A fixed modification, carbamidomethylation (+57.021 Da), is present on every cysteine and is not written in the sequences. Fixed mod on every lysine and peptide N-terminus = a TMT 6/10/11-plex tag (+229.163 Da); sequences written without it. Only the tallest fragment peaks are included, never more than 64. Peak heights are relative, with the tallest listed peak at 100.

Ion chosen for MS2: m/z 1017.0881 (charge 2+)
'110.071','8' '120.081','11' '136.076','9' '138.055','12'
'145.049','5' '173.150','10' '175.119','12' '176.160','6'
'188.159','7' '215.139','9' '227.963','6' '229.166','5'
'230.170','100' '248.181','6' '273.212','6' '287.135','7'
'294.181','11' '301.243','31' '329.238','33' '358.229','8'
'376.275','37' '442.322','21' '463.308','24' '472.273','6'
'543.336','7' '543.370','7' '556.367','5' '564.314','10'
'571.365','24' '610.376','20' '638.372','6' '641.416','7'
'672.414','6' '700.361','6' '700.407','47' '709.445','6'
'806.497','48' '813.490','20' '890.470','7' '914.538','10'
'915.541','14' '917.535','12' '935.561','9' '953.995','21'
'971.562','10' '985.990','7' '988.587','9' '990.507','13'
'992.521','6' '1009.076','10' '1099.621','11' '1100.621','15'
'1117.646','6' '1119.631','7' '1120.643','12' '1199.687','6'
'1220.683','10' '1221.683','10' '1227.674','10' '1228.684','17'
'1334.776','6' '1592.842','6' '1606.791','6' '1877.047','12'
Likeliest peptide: VLEQ(deam)LTGQQPVFSK (high, 99%)
Formula: C87[13C]8H155N19[15N]2O27 | Monoisotopic mass: 2032.1610 Da | Mass error: +0.3 ppm | Matched intensity: 62% | Bonds covered: 13 of 13 | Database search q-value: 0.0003 | Precursor neutral mass: 2032.162 Da | Stretches of unproven order: none
Ions assigned:
'110.071','8' [unknown] '120.081','11' [imm. F] '136.076','9' [unknown] '138.055','12' [unknown]
'145.049','5' [unknown] '173.150','10' [unknown] '175.119','12' [unknown] '176.160','6' [unknown]
'188.159','7' [unknown] '215.139','9' [LT internal] '227.963','6' [unknown] '229.166','5' [unknown]
'230.170','100' [cleaved tag] '248.181','6' [unknown] '273.212','6' [unknown] '287.135','7' [TGQ internal]
'294.181','11' [unknown] '301.243','31' [a1] '329.238','33' [b1] '358.229','8' [unknown]
'376.275','37' [y1] '442.322','21' [b2] '463.308','24' [y2] '472.273','6' [unknown]
'543.336','7' [unknown] '543.370','7' [a3] '556.367','5' [unknown] '564.314','10' [unknown]
'571.365','24' [b3] '610.376','20' [y3] '638.372','6' [unknown] '641.416','7' [unknown]
'672.414','6' [a4] '700.361','6' [unknown] '700.407','47' [b4] '709.445','6' [y4]
'806.497','48' [y5] '813.490','20' [b5] '890.470','7' [unknown] '914.538','10' [b6]
'915.541','14' [unknown] '917.535','12' [y6-NH3] '935.561','9' [unknown] '953.995','21' [unknown]
'971.562','10' [b7] '985.990','7' [unknown] '988.587','9' [unknown] '990.507','13' [unknown]
'992.521','6' [unknown] '1009.076','10' [unknown] '1099.621','11' [b8] '1100.621','15' [unknown]
'1117.646','6' [unknown] '1119.631','7' [y8] '1120.643','12' [unknown] '1199.687','6' [a9]
'1220.683','10' [y9] '1221.683','10' [y9 isotope] '1227.674','10' [b9] '1228.684','17' [unknown]
'1334.776','6' [unknown] '1592.842','6' [unknown] '1606.791','6' [unknown] '1877.047','12' [unknown]

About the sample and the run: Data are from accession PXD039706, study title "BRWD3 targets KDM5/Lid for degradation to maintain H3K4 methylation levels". Source organism: Drosophila melanogaster. Sample details: material: embryos; time: 18-24 h after egg laying; extract: anti-HA immunoprecipitation; mixed conditions: BRWD3-HA IP and Oregon-R control IP, 3 replicates each. Peptides were produced with trypsin as the protease. MS instrument: Orbitrap Fusion | fragmentation: HCD.